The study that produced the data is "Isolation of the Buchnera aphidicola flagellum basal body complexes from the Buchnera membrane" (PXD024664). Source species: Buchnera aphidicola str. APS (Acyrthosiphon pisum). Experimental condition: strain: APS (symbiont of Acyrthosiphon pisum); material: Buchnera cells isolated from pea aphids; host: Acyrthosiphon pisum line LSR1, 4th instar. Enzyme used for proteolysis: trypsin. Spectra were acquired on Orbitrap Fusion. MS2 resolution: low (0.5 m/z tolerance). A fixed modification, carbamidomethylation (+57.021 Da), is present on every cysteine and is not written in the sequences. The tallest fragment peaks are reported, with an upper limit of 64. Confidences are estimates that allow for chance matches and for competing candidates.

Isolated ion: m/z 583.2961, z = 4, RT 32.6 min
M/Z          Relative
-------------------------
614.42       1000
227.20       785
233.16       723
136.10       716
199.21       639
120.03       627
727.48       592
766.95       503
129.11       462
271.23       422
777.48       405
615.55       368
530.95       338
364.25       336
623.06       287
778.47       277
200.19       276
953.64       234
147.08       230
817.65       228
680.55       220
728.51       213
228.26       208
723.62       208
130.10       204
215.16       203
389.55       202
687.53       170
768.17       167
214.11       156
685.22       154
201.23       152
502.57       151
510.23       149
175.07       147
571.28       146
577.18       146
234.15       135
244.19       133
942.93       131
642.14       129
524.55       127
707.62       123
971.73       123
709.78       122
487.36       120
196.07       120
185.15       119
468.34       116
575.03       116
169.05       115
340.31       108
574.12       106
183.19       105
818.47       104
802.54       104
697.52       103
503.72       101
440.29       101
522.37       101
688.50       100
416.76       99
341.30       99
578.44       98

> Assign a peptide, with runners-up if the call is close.
FIEGSYTSYYDKVPLKYEK [confident]

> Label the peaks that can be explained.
{"120.03": "immonium F", "129.11": "y1-18", "136.10": "immonium Y", "147.08": "y1", "233.16": "a2", "642.14": "y10(2+)", "680.55": "y5", "697.52": "b6", "723.62": "y11(2+)", "766.95": "y12(2+)", "777.48": "y6", "942.93": "y15(2+)"}

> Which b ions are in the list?
b6.

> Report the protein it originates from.
2,3,4,5-tetrahydropyridine-2,6-dicarboxylate N-succinyltransferase (dapD, P57323), residues 74 to 92.

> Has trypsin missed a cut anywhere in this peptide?
Yes: after K12 and K16 (2 in all).

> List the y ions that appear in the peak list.
y1, y5, y6, y10, y11, y12 and y15.